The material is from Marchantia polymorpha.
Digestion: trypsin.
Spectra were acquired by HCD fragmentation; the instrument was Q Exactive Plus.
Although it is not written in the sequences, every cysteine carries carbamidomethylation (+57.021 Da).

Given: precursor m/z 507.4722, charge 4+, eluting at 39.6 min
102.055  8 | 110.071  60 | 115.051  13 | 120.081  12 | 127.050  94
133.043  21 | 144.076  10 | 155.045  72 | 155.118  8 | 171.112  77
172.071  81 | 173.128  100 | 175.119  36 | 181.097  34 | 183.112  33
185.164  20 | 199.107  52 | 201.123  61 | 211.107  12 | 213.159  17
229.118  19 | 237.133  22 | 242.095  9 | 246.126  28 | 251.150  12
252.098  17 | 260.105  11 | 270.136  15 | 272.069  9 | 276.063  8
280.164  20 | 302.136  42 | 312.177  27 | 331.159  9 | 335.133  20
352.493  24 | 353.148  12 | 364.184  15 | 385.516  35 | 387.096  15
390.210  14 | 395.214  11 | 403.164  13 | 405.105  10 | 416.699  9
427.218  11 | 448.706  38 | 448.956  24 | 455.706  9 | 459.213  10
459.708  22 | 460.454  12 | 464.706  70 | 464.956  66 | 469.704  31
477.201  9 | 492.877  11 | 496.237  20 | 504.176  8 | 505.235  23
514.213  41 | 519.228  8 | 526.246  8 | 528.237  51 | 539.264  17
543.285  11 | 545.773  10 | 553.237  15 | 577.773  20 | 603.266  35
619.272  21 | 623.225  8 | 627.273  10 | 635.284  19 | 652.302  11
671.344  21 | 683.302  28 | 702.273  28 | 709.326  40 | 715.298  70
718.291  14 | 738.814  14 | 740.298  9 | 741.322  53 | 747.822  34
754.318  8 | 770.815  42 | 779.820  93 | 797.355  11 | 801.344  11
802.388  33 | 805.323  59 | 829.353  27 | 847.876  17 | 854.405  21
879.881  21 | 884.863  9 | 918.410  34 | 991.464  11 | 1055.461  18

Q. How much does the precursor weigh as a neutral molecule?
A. 2025.860 Da. Working: subtract the proton mass 1.00728 from the m/z, then multiply by 4.

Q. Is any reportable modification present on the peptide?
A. Yes. Mods: oxidation on M16.

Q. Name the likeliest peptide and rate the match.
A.
- GNPTVECDVHLSDGSM[Oxidation]HR [0.99]

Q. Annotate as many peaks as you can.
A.
| m/z | ion |
|---|---|
| 173.128 | TV-CO internal |
| 779.820 | y13++ |
| 172.071 | b2+ |
| 171.112 | PT-CO internal |
| 155.045 | b2-NH3+ |
| 464.706 | y16++++ |
| 715.298 | y12++ |
| 464.956 | y16++++ M+1 |
| 201.123 | TV internal |
| 110.071 | H immonium |
| 805.323 | y7+ |
| 741.322 | b14++ |
| 199.107 | PT internal |
| 528.237 | y9++ |
| 302.136 | y5++ |
| 770.815 | y13-H2O++ |
| 175.119 | y1+ |
| 385.516 | y10+++ |
| 603.266 | y5+ |
| 918.410 | y8+ |
| 181.097 | PT-H2O internal |
| 747.822 | y13-CH4SO++ |
| 183.112 | TV-H2O internal |
| 683.302 | y12-CH4SO++ |
| 702.273 | PTVECD internal |
| 312.177 | y2+ |
| 829.353 | y14++ |
| 352.493 | y9+++ |
| 459.708 | y8++ |
| 237.133 | VH internal |
| 879.881 | y15++ |
| 854.405 | y8-CH4SO+ |
| 619.272 | y16+++ |
| 133.043 | C(cam) immonium |
| 496.237 | y9-CH4SO++ |
| 577.773 | y10++ |
| 635.284 | y11++ |
| 229.118 | VE internal |
| 1055.461 | y9+ |
| 252.098 | b3-NH3+ |
| 539.264 | y5-CH4SO+ |
| 847.876 | y15-CH4SO++ |
| 387.096 | ECD-H2O internal |
| 553.237 | y14+++ |
| 270.136 | y5-CH4SO++ |
| 718.291 | y6+ |
| 403.164 | y7++ |
| 251.150 | HL internal |
| 353.148 | b4-NH3+ |
| 211.107 | VE-H2O internal |
| 797.355 | y14-CH4SO++ |
| 395.214 | y3-CH4SO+ |
| 427.218 | PTVE internal |
| 991.464 | y9-CH4SO+ |
| 405.105 | ECD internal |
| 144.076 | a2+ |
| 459.213 | y3+ |
| 545.773 | y10-CH4SO++ |
| 740.298 | b7-H2O+ |
| 477.201 | y12+++ |
| 102.055 | E immonium |
| 276.063 | CD internal |
| 519.228 | y9-H2O++ |
| 504.176 | VECD internal |